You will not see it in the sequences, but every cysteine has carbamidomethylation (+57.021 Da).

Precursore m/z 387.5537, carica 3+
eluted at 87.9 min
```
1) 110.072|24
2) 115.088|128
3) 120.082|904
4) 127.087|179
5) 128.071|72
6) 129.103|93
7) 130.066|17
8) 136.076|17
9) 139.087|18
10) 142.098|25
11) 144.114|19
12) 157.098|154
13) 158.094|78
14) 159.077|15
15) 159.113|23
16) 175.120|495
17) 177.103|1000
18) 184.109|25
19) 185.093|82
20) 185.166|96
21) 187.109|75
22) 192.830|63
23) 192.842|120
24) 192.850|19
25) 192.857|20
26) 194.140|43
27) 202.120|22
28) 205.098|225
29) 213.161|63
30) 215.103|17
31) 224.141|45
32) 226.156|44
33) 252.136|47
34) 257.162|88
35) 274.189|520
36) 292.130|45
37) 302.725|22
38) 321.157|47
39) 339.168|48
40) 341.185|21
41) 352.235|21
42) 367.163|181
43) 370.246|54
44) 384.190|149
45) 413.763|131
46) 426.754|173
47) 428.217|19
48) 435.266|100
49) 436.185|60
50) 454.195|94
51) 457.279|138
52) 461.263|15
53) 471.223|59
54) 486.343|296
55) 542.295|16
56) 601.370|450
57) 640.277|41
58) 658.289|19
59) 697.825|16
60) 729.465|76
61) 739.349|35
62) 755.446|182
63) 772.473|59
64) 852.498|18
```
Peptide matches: {"(carb)-GFSPKDVLVR": "98%"}
Modifications: carbamylation on the N-terminus | Cleavages seen: 8 of 9 | Neutral mass: 1159.639 Da
Marked peaks:
```
1) 110.072|24 unassigned
2) 115.088|128 unassigned
3) 120.082|904 imm(F)
4) 127.087|179 unassigned
5) 128.071|72 unassigned
6) 129.103|93 unassigned
7) 130.066|17 unassigned
8) 136.076|17 unassigned
9) 139.087|18 unassigned
10) 142.098|25 unassigned
11) 144.114|19 unassigned
12) 157.098|154 SP-CO internal
13) 158.094|78 y1-NH3
14) 159.077|15 unassigned
15) 159.113|23 unassigned
16) 175.120|495 y1
17) 177.103|1000 unassigned
18) 184.109|25 unassigned
19) 185.093|82 SP internal
20) 185.166|96 VL-CO internal
21) 187.109|75 DV-CO internal
22) 192.830|63 unassigned
23) 192.842|120 unassigned
24) 192.850|19 unassigned
25) 192.857|20 unassigned
26) 194.140|43 y3^2
27) 202.120|22 unassigned
28) 205.098|225 unassigned
29) 213.161|63 VL internal
30) 215.103|17 DV internal
31) 224.141|45 unassigned
32) 226.156|44 PK internal
33) 252.136|47 unassigned
34) 257.162|88 y2-NH3
35) 274.189|520 y2
36) 292.130|45 unassigned
37) 302.725|22 unassigned
38) 321.157|47 unassigned
39) 339.168|48 unassigned
40) 341.185|21 PKD internal
41) 352.235|21 unassigned
42) 367.163|181 unassigned
43) 370.246|54 y3-NH3
44) 384.190|149 unassigned
45) 413.763|131 y7^2
46) 426.754|173 unassigned
47) 428.217|19 SPKD internal
48) 435.266|100 unassigned
49) 436.185|60 unassigned
50) 454.195|94 unassigned
51) 457.279|138 y8^2
52) 461.263|15 unassigned
53) 471.223|59 unassigned
54) 486.343|296 y4
55) 542.295|16 unassigned
56) 601.370|450 y5
57) 640.277|41 unassigned
58) 658.289|19 b6-NH3
59) 697.825|16 unassigned
60) 729.465|76 y6
61) 739.349|35 unassigned
62) 755.446|182 unassigned
63) 772.473|59 unassigned
64) 852.498|18 unassigned
```

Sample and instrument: organism=Homo sapiens. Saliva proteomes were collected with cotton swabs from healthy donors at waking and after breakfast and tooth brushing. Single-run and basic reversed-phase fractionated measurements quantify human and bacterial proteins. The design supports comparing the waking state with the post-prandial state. Sample details: material: saliva; clinical group: healthy. The digestion used trypsin. Precursor fragmentation: HCD.